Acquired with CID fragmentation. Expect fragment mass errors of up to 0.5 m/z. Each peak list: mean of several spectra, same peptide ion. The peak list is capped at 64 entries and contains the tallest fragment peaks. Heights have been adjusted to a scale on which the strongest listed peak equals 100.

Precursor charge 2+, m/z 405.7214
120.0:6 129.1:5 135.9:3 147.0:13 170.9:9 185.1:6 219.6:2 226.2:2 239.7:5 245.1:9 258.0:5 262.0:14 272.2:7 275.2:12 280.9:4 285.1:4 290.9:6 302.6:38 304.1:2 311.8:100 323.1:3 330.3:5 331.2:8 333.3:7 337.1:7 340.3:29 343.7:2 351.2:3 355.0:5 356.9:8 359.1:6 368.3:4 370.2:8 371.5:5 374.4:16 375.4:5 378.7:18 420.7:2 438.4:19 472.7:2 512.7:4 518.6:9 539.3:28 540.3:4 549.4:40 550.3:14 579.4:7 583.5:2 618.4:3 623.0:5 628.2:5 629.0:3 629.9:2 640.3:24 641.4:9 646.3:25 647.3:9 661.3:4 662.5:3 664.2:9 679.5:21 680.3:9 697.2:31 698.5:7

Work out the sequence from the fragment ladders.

Precursor at m/z 405.7214 and 2+, hence neutral mass 809.428 Da.

y fragments, read from the C-terminus, starting with one water and one proton (19.018):
y1 147.0: +128.0 = K/Q
y2 275.2: +128.2 = K/Q
y3 438.4: +163.2 = Y
y4 539.3: +100.9 = T
y5 640.3: +101.0 = T
y6 697.2: +56.9 = G
MH+ minus the last y ion: 113.2 = L/I

From a start of one proton (1.007), the b ions read from the N-terminal end:
b2 170.9: +169.9 = a gap that may be A + V, or G + L/I (this step gives no order)
b3 272.2: +101.3 = T
b ion 664.2: +392.0 = a gap (residues unknown)
From the final b ion to the whole peptide (MH+ minus water): 128.2 = K/Q

This spectrum was matched to LGTTYQK, which has a computed mass of 809.428 Da. Telling L from I or K from Q takes more than these masses.

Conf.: 99%
Fragment ions: 147.0 (y1) | 275.2 (y2) | 438.4 (y3) | 539.3 (y4) | 640.3 (y5) | 697.2 (y6) | 170.9 (b2) | 272.2 (b3) | 664.2 (b6) | 311.8 (y5-H2O++) | 340.3 (y6-H2O++) | 646.3 (b6-H2O) | 135.9 (imm(Y)) | 540.3 (y4 M+1) | 641.4 (y5 M+1) | 647.3 (b6-H2O M+1)